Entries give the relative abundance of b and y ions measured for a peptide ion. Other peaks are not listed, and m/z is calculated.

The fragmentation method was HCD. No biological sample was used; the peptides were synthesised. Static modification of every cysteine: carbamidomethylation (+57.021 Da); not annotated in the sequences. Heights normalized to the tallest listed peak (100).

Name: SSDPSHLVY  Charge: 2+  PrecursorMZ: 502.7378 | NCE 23
m=175.071 i=32.0 b2
m=182.081 i=81.0 y1
m=281.150 i=8.0 y2
m=290.098 i=24.0 b3
m=358.192 i=10.0 y6 2+
m=362.667 i=8.0 b7 2+
m=412.201 i=32.0 b8 2+
m=415.706 i=9.0 y7 2+
m=459.222 i=4.0 y8 2+
m=531.293 i=3.0 y4
m=611.242 i=3.0 b6
m=618.325 i=3.0 y5
m=715.377 i=70.0 y6
m=724.326 i=23.0 b7
m=823.394 i=100.0 b8
m=830.404 i=50.0 y7
m=917.436 i=4.0 y8

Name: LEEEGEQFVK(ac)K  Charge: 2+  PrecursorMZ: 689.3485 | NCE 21
m=147.113 i=44.0 y1
m=243.134 i=100.0 b2
m=317.218 i=52.0 y2
m=372.177 i=34.0 b3
m=416.287 i=20.0 y3
m=439.243 i=2.0 y7 2+
m=501.219 i=25.0 b4
m=503.764 i=2.0 y8 2+
m=558.241 i=5.0 b5
m=563.355 i=28.0 y4
m=568.285 i=53.0 y9 2+
m=632.806 i=16.0 y10 2+
m=687.283 i=10.0 b6
m=691.414 i=23.0 y5
m=815.342 i=7.0 b7
m=820.456 i=10.0 y6
m=877.478 i=47.0 y7
m=962.410 i=6.0 b8
m=1006.520 i=29.0 y8
m=1061.479 i=10.0 b9
m=1135.563 i=56.0 y9
m=1231.584 i=14.0 b10
m=1264.606 i=4.0 y10

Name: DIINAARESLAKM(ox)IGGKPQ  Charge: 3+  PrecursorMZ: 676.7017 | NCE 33
m=147.076 i=62.0 y1
m=229.118 i=45.0 b2
m=244.129 i=100.0 y2
m=342.202 i=9.0 b3
m=372.224 i=5.0 y3
m=373.697 i=10.0 y7 2+
m=429.246 i=9.0 y4
m=437.744 i=17.0 y8 2+
m=442.235 i=4.0 b8 2+
m=473.263 i=11.0 y9 2+
m=486.267 i=53.0 y5
m=573.321 i=4.0 y11 2+
m=577.812 i=8.0 b11 2+
m=599.351 i=41.0 y6
m=715.377 i=13.0 b13 2+
m=715.893 i=15.0 y13 2+
m=746.387 i=32.0 y7
m=751.411 i=12.0 y14 2+
m=771.919 i=6.0 b14 2+
m=786.930 i=17.0 y15 2+
m=843.951 i=30.0 y16 2+
m=874.482 i=7.0 y8
m=883.463 i=8.0 b8
m=892.988 i=29.0 b17 2+
m=900.493 i=28.0 y17 2+
m=941.514 i=12.0 b18 2+
m=970.495 i=11.0 b9
m=1083.579 i=18.0 b10
m=1154.616 i=37.0 b11
m=1282.711 i=18.0 b12

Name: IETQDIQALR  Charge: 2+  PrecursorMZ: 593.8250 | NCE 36
m=175.119 i=33.0 y1
m=243.134 i=57.0 b2
m=288.203 i=11.0 y2
m=344.182 i=5.0 b3
m=359.240 i=29.0 y3
m=472.762 i=1.0 y8 2+
m=487.299 i=46.0 y4
m=587.267 i=2.0 b5
m=600.383 i=71.0 y5
m=715.410 i=84.0 y6
m=843.468 i=36.0 y7
m=944.516 i=100.0 y8
m=1073.559 i=27.0 y9

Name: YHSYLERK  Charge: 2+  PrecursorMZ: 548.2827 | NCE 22
m=147.113 i=4.0 y1
m=301.130 i=79.0 b2
m=303.214 i=8.0 y2
m=388.162 i=12.0 b3
m=432.257 i=5.0 y3
m=466.751 i=32.0 y7 2+
m=475.230 i=9.0 b7 2+
m=545.341 i=6.0 y4
m=551.225 i=2.0 b4
m=708.404 i=14.0 y5
m=793.352 i=6.0 b6
m=795.436 i=100.0 y6
m=949.453 i=2.0 b7

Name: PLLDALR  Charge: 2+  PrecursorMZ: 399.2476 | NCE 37
m=175.119 i=63.0 y1
m=211.144 i=25.0 b2
m=288.203 i=6.0 y2
m=359.240 i=100.0 y3
m=474.267 i=36.0 y4
m=587.351 i=85.0 y5
m=700.435 i=67.0 y6

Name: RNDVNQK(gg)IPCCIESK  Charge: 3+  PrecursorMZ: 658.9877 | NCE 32
m=147.113 i=3.0 y1
m=234.145 i=7.0 y2
m=363.187 i=3.0 y3
m=386.178 i=11.0 b3
m=447.196 i=18.0 y7 2+
m=476.271 i=3.0 y4
m=485.247 i=28.0 b4
m=541.789 i=2.0 b8 2+
m=599.290 i=16.0 b5
m=636.302 i=9.0 y5
m=727.348 i=34.0 b6
m=796.333 i=9.0 y6
m=893.386 i=100.0 y7
m=969.486 i=12.0 b7
m=1006.470 i=12.0 y8
m=1082.570 i=7.0 b8
m=1248.608 i=1.0 y9